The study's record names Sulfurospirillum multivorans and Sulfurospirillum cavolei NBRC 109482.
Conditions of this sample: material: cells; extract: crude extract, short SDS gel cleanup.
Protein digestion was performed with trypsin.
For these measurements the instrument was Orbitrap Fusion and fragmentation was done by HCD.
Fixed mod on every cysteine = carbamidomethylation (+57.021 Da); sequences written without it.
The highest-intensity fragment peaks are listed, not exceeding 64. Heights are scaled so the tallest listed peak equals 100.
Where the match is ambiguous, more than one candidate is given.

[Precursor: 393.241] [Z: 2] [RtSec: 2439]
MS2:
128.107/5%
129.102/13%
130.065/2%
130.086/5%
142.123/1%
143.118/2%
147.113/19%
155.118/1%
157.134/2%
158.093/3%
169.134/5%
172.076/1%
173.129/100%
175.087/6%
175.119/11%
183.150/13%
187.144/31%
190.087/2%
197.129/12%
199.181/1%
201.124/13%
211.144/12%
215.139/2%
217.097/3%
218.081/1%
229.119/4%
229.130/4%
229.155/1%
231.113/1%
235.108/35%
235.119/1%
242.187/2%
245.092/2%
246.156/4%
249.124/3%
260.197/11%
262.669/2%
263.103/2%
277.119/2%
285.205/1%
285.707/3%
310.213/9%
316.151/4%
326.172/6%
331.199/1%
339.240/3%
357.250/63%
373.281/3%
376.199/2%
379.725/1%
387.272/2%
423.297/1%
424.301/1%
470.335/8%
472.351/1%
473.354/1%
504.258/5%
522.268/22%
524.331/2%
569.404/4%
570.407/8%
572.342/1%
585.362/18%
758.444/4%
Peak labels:
147.113,y1 +K
260.197,y2 +L
357.250,y3 +P
470.335,y4 +I
585.362,y5 +D
201.124,b2 +SI
316.151,b3 +D
129.102,y1-H2O
130.086,y1-NH3
242.187,y2-H2O
339.240,y3-H2O
173.129,a2
183.150,internal-IP-CO
211.144,internal-IP
229.119,internal-ID
326.172,internal-DIP
Ranking: {"SIDIPLK": 0.99}
PTMs: none
Formula: C36H64N8O11
Theoretical neutral mass: 784.4695 Da
Share of listed intensity explained: 57%
Cleavages seen: 5 of 6
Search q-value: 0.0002
Protein match: Curved DNA-binding protein CbpA (cbpA, A0AA86AMX5)
Position in protein: 212-218
Species: Sulfurospirillum multivorans
Order taken from the database: S1-I2